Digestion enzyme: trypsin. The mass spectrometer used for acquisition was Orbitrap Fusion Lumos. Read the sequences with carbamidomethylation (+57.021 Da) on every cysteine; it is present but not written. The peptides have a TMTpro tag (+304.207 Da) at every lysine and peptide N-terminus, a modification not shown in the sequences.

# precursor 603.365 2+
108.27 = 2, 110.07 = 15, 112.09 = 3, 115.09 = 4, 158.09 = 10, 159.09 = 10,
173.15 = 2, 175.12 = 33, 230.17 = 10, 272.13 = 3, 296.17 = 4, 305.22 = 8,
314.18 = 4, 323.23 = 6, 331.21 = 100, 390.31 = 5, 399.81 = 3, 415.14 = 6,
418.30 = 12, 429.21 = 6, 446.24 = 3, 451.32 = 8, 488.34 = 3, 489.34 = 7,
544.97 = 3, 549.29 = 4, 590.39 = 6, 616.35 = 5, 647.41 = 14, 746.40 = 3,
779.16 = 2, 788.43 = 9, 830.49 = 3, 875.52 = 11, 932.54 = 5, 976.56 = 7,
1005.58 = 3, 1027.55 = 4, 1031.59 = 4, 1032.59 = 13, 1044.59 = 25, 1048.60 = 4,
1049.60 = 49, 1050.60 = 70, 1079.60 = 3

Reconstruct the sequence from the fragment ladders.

A precursor at m/z 603.365 with charge 2+ means a neutral mass of 1204.715 Da.

y ions: C-terminus first, starting mass water plus a proton (19.018):
y1 175.12: +156.10 = R
y(n) 331.21: +156.09 = a gap that may be R, or G + V (this step gives no order)
y(n) 446.24: +115.03 = D
y(n) 616.35: +170.11 = a gap that may be A + V, or G + L/I (this step gives no order)
y(n) 788.43: +172.08 = a gap that may be A + T (this step gives no order)
From the final y ion to the full peptide (MH+): 417.29 = L/I with the terminal +304.21

b ladder, read from the N-terminal end, beginning with a proton (1.007):
b1 418.30: +417.29 = L/I with the terminal +304.21
b2 489.34: +71.04 = A
b3 590.39: +101.05 = T
b4 647.41: +57.02 = G
b6 875.52: +228.11 = a gap that may be D + L/I, or E + V, or M + P (this step gives no order)
b7 932.54: +57.02 = G
MH+ less water exceeds the last b ion by 255.17, corresponding to a gap that may be R + V (this step gives no order)

Joining the ladders at b 647.41 and y 446.24: 113.08 = L/I
Joining the ladders at b 932.54 and y 175.12: 99.07 = V

Peptide: LATGLDGVR | calculated mass: 1204.710 Da. The masses do not tell L from I, so that choice is not read from the ladders.

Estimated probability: 99%
Annotated peaks:
y3: 331.21
y1: 175.12
b4: 647.41
b1: 418.30
b6: 875.52
y1-17: 158.09
y8: 788.43
intact tag: 305.22
b2: 489.34
y4-17: 429.21
b3: 590.39
b7: 932.54
a1: 390.31
y6: 616.35
y3-17: 314.18
imm. R-17: 112.09
y4: 446.24